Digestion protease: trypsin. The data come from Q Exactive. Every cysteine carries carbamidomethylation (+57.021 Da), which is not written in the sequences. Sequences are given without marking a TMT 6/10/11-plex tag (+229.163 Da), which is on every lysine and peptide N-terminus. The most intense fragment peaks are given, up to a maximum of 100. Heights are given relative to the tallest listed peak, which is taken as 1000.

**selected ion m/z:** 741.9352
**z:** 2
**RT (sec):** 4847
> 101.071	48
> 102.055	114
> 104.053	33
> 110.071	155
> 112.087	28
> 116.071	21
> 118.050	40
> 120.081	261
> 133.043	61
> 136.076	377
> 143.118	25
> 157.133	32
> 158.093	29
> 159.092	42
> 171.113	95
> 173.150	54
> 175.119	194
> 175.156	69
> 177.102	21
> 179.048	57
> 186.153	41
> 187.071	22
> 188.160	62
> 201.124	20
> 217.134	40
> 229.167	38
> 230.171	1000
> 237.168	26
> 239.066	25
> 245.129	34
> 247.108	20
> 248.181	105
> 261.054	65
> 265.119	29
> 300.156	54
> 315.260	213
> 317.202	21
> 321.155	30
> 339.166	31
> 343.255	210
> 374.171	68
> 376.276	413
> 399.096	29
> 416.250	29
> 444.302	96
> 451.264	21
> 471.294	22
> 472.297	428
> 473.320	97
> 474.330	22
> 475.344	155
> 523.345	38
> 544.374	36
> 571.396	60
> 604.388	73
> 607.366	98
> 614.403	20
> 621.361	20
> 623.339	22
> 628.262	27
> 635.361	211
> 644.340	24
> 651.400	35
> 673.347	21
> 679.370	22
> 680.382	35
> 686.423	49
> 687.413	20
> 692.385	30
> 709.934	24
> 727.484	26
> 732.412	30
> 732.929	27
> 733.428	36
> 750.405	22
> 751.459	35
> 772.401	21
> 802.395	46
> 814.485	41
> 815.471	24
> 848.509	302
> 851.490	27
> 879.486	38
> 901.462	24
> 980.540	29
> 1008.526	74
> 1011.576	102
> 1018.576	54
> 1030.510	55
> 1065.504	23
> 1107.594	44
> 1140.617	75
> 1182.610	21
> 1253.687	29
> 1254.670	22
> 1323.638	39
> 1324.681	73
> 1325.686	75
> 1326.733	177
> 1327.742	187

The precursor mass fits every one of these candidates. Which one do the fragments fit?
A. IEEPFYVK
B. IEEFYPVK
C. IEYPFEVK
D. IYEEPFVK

C, i.e. IEYPFEVK. Totals of matched b and y ions: 8 for A, 8 for B, 14 for C and 8 for D.

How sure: 99%
Interpreted peaks: 102.055 (E immonium) | 120.081 (F immonium) | 136.076 (Y immonium) | 217.134 (int(PF-CO)) | 230.171 (cleaved tag) | 245.129 (int(PF)) | 315.260 (a1) | 343.255 (b1) | 374.171 (int(PFE)) | 376.276 (y1) | 416.250 (y5-NH3²⁺) | 444.302 (a2) | 472.297 (b2) | 475.344 (y2) | 604.388 (y3) | 607.366 (a3) | 635.361 (b3) | 732.412 (b4) | 732.929 (precursor-H2O²⁺) | 733.428 (precursor-NH3²⁺) | 751.459 (y4) | 848.509 (y5) | 851.490 (a5) | 879.486 (b5) | 1008.526 (b6) | 1011.576 (y6) | 1107.594 (b7) | 1140.617 (y7)